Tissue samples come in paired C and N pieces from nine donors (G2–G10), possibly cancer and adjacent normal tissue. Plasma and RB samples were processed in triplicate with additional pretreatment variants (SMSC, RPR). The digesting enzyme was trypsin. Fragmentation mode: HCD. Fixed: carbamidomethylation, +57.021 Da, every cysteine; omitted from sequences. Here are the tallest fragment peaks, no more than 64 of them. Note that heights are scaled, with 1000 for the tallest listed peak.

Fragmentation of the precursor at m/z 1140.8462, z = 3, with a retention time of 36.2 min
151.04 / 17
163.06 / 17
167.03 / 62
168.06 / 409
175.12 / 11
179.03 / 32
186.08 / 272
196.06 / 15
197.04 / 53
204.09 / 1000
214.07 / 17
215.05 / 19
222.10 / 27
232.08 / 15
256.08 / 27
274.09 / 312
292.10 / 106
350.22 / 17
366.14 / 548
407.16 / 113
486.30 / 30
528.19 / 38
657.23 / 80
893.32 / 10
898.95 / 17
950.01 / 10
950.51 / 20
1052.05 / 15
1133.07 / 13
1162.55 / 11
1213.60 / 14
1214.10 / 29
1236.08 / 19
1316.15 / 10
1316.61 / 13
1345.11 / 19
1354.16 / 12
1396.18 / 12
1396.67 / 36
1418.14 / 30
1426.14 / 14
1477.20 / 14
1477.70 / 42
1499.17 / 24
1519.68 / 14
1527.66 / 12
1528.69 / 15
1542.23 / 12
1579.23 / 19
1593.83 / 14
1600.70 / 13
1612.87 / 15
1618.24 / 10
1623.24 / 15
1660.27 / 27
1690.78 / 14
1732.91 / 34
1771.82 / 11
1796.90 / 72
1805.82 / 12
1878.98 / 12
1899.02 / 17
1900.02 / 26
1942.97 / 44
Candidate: not identified
Neutral mass: 3419.517 Da